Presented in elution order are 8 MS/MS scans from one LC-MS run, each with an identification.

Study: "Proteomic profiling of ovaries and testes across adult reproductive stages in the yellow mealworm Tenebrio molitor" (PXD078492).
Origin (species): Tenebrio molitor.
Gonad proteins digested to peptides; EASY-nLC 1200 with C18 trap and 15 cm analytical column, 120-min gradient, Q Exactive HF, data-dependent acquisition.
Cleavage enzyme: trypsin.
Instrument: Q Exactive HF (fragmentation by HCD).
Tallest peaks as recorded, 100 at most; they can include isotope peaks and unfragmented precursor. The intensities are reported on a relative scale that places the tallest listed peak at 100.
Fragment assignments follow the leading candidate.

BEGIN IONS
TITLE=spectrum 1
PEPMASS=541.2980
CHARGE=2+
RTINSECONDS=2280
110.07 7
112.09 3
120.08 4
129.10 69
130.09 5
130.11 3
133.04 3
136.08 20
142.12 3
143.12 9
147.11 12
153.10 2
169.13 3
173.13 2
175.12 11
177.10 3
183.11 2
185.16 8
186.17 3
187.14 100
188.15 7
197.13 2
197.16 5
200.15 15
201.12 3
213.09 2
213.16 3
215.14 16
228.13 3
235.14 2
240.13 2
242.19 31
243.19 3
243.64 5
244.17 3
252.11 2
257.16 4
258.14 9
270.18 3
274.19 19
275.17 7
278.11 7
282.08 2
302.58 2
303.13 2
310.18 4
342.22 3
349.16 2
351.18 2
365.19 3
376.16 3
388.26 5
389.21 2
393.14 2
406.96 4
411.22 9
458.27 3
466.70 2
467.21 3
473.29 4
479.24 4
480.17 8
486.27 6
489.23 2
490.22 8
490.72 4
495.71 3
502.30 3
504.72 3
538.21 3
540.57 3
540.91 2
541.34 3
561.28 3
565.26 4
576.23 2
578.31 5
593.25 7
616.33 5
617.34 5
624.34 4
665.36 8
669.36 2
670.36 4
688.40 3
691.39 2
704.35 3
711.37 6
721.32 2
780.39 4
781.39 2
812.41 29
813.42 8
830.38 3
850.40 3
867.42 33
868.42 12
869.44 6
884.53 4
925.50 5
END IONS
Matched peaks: 147.11 is y1+; 310.18 is y2+; 411.22 is y3+; 624.34 is y6+; 711.37 is y7+; 812.41 is y8+; 925.50 is y9+; 270.18 is b2+; 458.27 is b4+; 130.09 is y1-NH3+; 129.10 is a1+; 242.19 is a2+; 240.13 is int GVT-H2O; 258.14 is int GVT; 303.13 is int TSGG; 136.08 is immonium Y; 130.11 is a1+ 13C; 243.19 is a2+ 13C; 813.42 is y8+ 13C
Best candidate: [+57.0215]-VITSGGVTYK
Confidence: high, 90%

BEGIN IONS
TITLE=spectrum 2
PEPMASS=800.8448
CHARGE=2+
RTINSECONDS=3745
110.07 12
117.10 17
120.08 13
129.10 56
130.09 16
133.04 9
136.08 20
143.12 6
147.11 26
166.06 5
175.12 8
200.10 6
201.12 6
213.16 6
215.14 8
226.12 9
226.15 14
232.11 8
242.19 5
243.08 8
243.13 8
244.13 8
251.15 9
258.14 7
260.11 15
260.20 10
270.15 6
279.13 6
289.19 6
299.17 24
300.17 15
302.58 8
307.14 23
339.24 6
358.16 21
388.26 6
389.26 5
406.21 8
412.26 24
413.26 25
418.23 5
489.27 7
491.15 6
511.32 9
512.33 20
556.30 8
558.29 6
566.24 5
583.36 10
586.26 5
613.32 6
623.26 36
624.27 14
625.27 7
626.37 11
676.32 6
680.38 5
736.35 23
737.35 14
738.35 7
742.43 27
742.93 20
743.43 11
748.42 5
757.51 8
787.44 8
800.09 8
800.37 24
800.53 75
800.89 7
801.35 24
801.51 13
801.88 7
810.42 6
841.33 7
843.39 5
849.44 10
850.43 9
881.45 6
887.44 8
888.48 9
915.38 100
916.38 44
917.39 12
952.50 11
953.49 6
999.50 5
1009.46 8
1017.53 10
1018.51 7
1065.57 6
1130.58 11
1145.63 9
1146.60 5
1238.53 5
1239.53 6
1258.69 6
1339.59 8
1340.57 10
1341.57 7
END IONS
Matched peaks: 147.11 is y1+; 307.14 is y2+; 406.21 is y3+; 566.24 is y4+; 623.26 is y5+; 736.35 is y6+; 849.44 is y7+; 1009.46 is y8+; 1238.53 is y10+; 1339.59 is y11+; 260.11 is b2+; 129.10 is y1-H2O+; 130.09 is y1-NH3+; 232.11 is a2+; 133.04 is immonium C(cam); 624.27 is y5+ 13C; 625.27 is y5+ 13C2; 737.35 is y6+ 13C; 738.35 is y6+ 13C2; 1239.53 is y10+ 13C
Best candidate: VC[+57.0215]TDNC[+57.0215]IIGC[+57.0215]VC[+57.0215]K via the M+2 peak
Confidence: very high, 99%

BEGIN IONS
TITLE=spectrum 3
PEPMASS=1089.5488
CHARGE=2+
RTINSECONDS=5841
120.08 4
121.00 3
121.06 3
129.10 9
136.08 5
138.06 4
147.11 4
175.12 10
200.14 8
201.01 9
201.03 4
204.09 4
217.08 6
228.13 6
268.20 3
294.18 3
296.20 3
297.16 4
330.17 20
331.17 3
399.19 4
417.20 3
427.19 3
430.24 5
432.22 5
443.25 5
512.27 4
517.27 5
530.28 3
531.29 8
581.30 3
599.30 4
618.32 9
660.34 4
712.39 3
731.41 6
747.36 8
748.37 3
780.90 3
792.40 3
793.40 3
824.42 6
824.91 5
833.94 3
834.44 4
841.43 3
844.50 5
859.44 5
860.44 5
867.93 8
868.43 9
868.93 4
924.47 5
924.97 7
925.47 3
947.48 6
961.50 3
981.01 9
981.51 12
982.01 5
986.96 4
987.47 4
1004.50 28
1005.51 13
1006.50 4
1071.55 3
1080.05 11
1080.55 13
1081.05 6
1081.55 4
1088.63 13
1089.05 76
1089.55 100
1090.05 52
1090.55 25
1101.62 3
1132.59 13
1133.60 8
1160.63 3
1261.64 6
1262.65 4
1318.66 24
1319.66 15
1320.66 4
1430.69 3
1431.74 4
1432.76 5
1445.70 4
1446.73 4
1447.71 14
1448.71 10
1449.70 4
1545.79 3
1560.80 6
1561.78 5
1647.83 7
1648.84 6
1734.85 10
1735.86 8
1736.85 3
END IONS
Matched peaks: 175.12 is y1+; 432.22 is y3+; 531.29 is y4+; 660.34 is y5+; 747.36 is y6+; 947.48 is y8+; 1004.50 is y9+; 1132.59 is y10+; 1261.64 is y11+; 1318.66 is y12+; 1447.71 is y13+; 1560.80 is y14+; 780.90 is y14++; 1647.83 is y15+; 824.42 is y15++; 1734.85 is y16+; 867.93 is y16++; 924.47 is y17++; 981.01 is y18++; 217.08 is b2+; 330.17 is b3+; 443.25 is b4+; 530.28 is b5+; 859.44 is b8+; 1430.69 is y13-NH3+; 512.27 is b5-H2O+; 599.30 is b6-H2O+; 712.39 is b7-H2O+; 841.43 is b8-H2O+; 1080.05 is precursor-H2O++; 1089.05 is precursor++; 200.14 is int VQ-CO; 228.13 is int VQ; 417.20 is int SSLE; 331.17 is b3+ 13C; 748.37 is y6+ 13C; 824.91 is y15++ 13C; 860.44 is b8+ 13C; 868.43 is y16++ 13C; 924.97 is y17++ 13C; 925.47 is y17++ 13C2; 981.51 is y18++ 13C; 982.01 is y18++ 13C2; 1005.51 is y9+ 13C; 1006.50 is y9+ 13C2; 1080.55 is precursor-H2O++ 13C; 1081.05 is precursor-H2O++ 13C2; 1081.55 is precursor-H2O++ 13C3; 1089.55 is precursor++ 13C; 1090.05 is precursor++ 13C2; 1090.55 is precursor++ 13C3; 1133.60 is y10+ 13C; 1262.65 is y11+ 13C; 1319.66 is y12+ 13C; 1320.66 is y12+ 13C2; 1448.71 is y13+ 13C; 1648.84 is y15+ 13C; 1735.86 is y16+ 13C; 1736.85 is y16+ 13C2
Best candidate: TDLLSSLEGEKGSLSEVQER via the M+1 peak
Confidence: very high, 99%

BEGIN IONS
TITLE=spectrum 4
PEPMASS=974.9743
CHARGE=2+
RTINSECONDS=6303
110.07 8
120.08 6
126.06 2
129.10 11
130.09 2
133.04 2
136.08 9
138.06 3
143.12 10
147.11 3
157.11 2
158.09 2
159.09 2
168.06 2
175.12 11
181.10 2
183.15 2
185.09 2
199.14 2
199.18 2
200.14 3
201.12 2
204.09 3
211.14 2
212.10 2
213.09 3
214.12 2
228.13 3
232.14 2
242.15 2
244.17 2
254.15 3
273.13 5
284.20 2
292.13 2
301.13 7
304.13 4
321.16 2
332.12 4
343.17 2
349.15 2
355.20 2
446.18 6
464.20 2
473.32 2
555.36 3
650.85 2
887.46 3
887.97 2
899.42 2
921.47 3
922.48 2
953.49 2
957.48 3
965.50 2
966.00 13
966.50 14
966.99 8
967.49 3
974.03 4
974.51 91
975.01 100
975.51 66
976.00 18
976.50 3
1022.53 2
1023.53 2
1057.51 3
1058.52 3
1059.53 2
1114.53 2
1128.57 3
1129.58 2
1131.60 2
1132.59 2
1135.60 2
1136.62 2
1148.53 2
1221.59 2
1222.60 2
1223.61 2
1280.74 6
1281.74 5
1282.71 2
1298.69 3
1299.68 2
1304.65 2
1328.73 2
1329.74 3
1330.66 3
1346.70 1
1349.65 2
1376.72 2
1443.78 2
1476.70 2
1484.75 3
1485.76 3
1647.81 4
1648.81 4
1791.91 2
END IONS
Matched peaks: 175.12 is y1+; 921.47 is y8+; 1022.53 is y9+; 1135.60 is y10+; 1298.69 is y11+; 1484.75 is y12+; 1647.81 is y13+; 301.13 is b2+; 464.20 is b3+; 157.11 is y1-H2O+; 158.09 is y1-NH3+; 446.18 is b3-H2O+; 273.13 is a2+; 228.13 is int GGI; 110.07 is immonium H; 136.08 is immonium Y; 159.09 is immonium W; 922.48 is y8+ 13C; 1023.53 is y9+ 13C; 1485.76 is y12+ 13C; 1648.81 is y13+ 13C
Best candidate: HYYWYLTNGGIEYLR via the M+1 peak
Confidence: very high, 99%

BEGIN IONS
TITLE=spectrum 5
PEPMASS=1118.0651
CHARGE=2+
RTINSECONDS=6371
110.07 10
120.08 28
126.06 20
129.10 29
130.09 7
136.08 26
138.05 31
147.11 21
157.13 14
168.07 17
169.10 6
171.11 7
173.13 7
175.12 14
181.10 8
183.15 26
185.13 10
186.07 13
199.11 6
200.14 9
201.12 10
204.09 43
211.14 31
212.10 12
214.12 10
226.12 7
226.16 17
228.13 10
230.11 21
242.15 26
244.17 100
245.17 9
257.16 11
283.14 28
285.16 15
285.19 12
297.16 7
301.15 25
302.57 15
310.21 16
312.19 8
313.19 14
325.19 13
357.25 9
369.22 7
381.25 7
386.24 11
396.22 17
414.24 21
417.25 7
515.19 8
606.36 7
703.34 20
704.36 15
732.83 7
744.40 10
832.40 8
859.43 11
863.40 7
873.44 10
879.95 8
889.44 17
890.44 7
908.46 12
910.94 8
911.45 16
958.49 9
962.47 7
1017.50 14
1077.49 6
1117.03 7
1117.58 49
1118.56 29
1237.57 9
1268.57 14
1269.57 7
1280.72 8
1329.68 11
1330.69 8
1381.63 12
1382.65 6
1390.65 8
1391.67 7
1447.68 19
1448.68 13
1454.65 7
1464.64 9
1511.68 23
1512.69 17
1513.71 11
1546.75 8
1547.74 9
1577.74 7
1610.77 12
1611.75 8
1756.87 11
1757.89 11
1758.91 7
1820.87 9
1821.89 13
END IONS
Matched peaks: 147.11 is y1+; 244.17 is y2+; 357.25 is y3+; 744.40 is y6+; 859.43 is y7+; 958.49 is y8+; 1454.65 is y12+; 1511.68 is y13+; 1610.77 is y14+; 1820.87 is y16+; 910.94 is y16++; 185.13 is b2+; 242.15 is b3+; 313.19 is b4+; 414.24 is b5+; 129.10 is y1-H2O+; 130.09 is y1-NH3+; 226.16 is y2-H2O+; 1447.68 is y13-CH4SO+; 1546.75 is y14-CH4SO+; 396.22 is b5-H2O+; 606.36 is b7-H2O+; 157.13 is a2+; 285.19 is a4+; 386.24 is a5+; 212.10 is int GAT-H2O; 214.12 is int VGG; 230.11 is int GAT; 310.21 is int PIV; 312.19 is int TPI; 136.08 is immonium Y; 245.17 is y2+ 13C; 911.45 is y16++ 13C; 1448.68 is y13-CH4SO+ 13C; 1512.69 is y13+ 13C; 1547.74 is y14-CH4SO+ 13C; 1821.89 is y16+ 13C
Best candidate: AIGATPIVGGEYM[+15.9949]VDC[+57.0215]NLIPK via the M+1 peak
Confidence: very high, 99%

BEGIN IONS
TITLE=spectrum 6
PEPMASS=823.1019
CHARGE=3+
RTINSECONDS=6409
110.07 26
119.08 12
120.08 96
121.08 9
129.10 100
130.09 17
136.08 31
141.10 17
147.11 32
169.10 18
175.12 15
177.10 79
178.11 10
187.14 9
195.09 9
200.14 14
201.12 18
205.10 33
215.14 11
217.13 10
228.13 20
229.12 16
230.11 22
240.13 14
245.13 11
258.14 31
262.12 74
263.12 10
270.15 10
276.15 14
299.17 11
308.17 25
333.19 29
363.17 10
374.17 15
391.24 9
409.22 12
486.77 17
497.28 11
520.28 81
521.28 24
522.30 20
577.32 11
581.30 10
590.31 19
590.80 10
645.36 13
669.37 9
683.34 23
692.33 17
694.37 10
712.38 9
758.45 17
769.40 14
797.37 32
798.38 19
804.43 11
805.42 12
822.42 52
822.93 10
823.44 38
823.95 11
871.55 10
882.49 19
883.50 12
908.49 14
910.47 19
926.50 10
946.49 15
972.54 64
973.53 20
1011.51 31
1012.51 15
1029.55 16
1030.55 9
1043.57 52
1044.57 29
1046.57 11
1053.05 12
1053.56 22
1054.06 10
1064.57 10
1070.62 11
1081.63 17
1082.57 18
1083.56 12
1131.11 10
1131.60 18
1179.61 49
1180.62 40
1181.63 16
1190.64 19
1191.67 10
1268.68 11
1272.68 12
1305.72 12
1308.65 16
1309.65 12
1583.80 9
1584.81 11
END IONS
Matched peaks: 147.11 is y1+; 276.15 is y2+; 520.28 is y4+; 683.34 is y5+; 910.47 is y7+; 1011.51 is y8+; 1179.61 is y10+; 590.31 is y10++; 1308.65 is y11+; 1583.80 is y13+; 1053.05 is y18++; 1131.11 is y20++; 205.10 is b2+; 262.12 is b3+; 769.40 is b8+; 882.49 is b9+; 1029.55 is b10+; 129.10 is y1-H2O+; 130.09 is y1-NH3+; 258.14 is y2-H2O+; 581.30 is y10-H2O++; 1268.68 is b12-H2O+; 177.10 is a2+; 141.10 is int PA-CO; 169.10 is int PA; 187.14 is int TL-CO; 195.09 is int GH; 200.14 is int IN-CO; 201.12 is int VT; 215.14 is int TL; 217.13 is int PF-CO; 228.13 is int IN; 245.13 is int PF; 270.15 is int PAT; 308.17 is int LGH; 374.17 is int PFE; 409.22 is int TLGH; 110.07 is immonium H; 120.08 is immonium F; 136.08 is immonium Y; 121.08 is immonium F 13C; 178.11 is a2+ 13C; 263.12 is b3+ 13C; 521.28 is y4+ 13C; 883.50 is b9+ 13C; 1012.51 is y8+ 13C; 1030.55 is b10+ 13C; 1053.56 is y18++ 13C; 1054.06 is y18++ 13C2; 1309.65 is y11+ 13C; 1584.81 is y13+ 13C
Best candidate: GFGVTLGHIFKEPATINYPFEK via the M+2 peak
Confidence: very high, 98%

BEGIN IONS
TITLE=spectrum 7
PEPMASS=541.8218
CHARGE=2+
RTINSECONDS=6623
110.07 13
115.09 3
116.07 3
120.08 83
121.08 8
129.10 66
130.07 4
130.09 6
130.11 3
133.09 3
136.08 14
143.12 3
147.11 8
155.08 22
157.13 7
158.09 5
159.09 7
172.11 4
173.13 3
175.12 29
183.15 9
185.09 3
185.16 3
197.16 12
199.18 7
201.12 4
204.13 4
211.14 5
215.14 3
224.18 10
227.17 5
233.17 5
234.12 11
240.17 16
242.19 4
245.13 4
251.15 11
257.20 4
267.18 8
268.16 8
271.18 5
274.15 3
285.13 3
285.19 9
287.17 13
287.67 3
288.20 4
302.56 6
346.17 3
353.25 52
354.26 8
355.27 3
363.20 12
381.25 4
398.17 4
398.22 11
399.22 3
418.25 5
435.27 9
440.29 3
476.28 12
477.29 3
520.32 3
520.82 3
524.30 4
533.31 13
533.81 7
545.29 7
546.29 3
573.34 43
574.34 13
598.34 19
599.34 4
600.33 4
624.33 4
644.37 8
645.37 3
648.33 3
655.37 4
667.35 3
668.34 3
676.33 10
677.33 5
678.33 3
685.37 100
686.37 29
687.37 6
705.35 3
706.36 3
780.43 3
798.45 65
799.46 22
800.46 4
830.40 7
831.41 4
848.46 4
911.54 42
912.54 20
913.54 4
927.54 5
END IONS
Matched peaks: 175.12 is y1+; 288.20 is y2+; 435.27 is y3+; 598.34 is y4+; 685.37 is y5+; 798.45 is y6+; 911.54 is y7+; 172.11 is b1+; 285.19 is b2+; 398.22 is b6++; 158.09 is y1-NH3+; 271.18 is y2-NH3+; 418.25 is y3-NH3+; 667.35 is y5-H2O+; 668.34 is y5-NH3+; 780.43 is y6-H2O+; 267.18 is b2-H2O+; 268.16 is b2-NH3+; 381.25 is b3-NH3+; 257.20 is a2+; 533.31 is precursor-NH3++; 173.13 is int LS-CO; 199.18 is int LL-CO; 201.12 is int LS; 227.17 is int LL; 398.17 is int SYF; 120.08 is immonium F; 136.08 is immonium Y; 121.08 is immonium F 13C; 533.81 is precursor-NH3++ 13C; 599.34 is y4+ 13C; 686.37 is y5+ 13C; 687.37 is y5+ 13C2; 799.46 is y6+ 13C; 800.46 is y6+ 13C2; 912.54 is y7+ 13C; 913.54 is y7+ 13C2
Best candidate: [+43.0058]-KLLSYFIR
Confidence: high, 90%

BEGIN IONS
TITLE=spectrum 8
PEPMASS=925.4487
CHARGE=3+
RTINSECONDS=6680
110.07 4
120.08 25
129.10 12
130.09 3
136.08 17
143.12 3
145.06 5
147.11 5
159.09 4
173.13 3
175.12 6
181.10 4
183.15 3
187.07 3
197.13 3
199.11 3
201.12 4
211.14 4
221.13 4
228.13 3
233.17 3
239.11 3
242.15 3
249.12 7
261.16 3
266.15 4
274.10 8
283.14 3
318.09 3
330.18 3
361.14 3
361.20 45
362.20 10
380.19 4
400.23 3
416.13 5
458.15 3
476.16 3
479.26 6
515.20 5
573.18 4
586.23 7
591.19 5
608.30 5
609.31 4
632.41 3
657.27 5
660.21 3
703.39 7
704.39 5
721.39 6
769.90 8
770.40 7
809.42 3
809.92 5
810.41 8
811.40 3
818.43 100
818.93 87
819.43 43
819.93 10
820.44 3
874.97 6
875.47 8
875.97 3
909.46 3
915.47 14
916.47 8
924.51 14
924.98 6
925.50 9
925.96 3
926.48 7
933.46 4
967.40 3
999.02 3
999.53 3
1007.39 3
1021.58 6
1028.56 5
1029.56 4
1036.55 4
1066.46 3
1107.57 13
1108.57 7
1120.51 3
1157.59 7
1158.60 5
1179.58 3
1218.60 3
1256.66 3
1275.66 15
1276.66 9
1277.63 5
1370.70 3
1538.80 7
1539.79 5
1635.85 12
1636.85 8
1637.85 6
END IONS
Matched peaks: 175.12 is y1+; 361.20 is y2+; 703.39 is y5+; 818.43 is y6+; 915.47 is y7+; 1028.56 is y8+; 1157.59 is y9+; 1256.66 is y10+; 1370.70 is y11+; 721.39 is y12++; 1538.80 is y13+; 769.90 is y13++; 1635.85 is y14+; 874.97 is y15++; 999.02 is y17++; 145.06 is b2+; 274.10 is b3+; 361.14 is b4+; 476.16 is b5+; 591.19 is b6+; 809.42 is y14-H2O++; 809.92 is y14-NH3++; 458.15 is b5-H2O+; 573.18 is b6-H2O+; 660.21 is b7-H2O+; 1007.39 is b10-H2O+; 173.13 is int VT-CO; 183.15 is int LP-CO; 187.07 is int GE; 201.12 is int VT; 211.14 is int LP; 221.13 is int TF-CO; 233.17 is int FL-CO; 249.12 is int TF; 261.16 is int FL; 266.15 is int PPA; 283.14 is int PAN; 318.09 is int SDD; 380.19 is int PPAN; 479.26 is int PPANV; 608.30 is int PPANVE; 120.08 is immonium F; 159.09 is immonium W; 362.20 is y2+ 13C; 609.31 is int PPANVE 13C; 704.39 is y5+ 13C; 770.40 is y13++ 13C; 819.43 is y6+ 13C; 875.47 is y15++ 13C; 875.97 is y15++ 13C2; 916.47 is y7+ 13C; 999.53 is y17++ 13C; 1029.56 is y8+ 13C; 1158.60 is y9+ 13C; 1539.79 is y13+ 13C; 1636.85 is y14+ 13C; 1637.85 is y14+ 13C2
Best candidate: SGESDDSVTFLPPANVELPDKVDWR via the M+1 peak
Confidence: very high, 99%